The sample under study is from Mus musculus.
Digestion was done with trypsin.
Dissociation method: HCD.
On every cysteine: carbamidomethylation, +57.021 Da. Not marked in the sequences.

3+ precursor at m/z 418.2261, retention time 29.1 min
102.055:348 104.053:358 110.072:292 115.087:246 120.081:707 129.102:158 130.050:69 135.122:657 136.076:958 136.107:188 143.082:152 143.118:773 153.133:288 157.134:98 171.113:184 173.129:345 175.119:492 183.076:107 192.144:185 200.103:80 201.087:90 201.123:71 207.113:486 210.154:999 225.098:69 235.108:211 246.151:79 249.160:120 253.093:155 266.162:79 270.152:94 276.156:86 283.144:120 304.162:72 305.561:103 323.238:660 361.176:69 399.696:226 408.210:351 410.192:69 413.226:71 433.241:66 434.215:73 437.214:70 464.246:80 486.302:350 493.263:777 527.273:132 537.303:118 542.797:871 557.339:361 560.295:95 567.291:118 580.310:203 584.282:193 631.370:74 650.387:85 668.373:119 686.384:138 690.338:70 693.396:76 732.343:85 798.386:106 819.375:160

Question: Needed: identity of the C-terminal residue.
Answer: Lysine (K).

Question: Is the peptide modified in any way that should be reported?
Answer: Yes, it carries a heavy SILAC label on K2 and a heavy SILAC label on K11.

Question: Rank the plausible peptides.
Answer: MK[Label:13C(6)]ETAEAYLGK[Label:13C(6)]
Confidence: 99%

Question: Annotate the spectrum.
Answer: 210.154 y2, 136.076 imm(Y), 323.238 y3, 135.122 y1-H2O, 557.339 y5, 104.053 imm(M), 486.302 y4, 102.055 imm(E), 153.133 y1, 136.107 y1-NH3, 192.144 y2-H2O, 686.384 y6, 668.373 y6-H2O, 567.291 b5, 266.162 b2

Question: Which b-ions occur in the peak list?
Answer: b2 and b5.

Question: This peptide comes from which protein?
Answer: Endoplasmic reticulum chaperone BiP (Hspa5, P20029), residues 154 to 164.

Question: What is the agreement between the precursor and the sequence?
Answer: The error is -0.6 ppm, given a calculated m/z of 418.2263.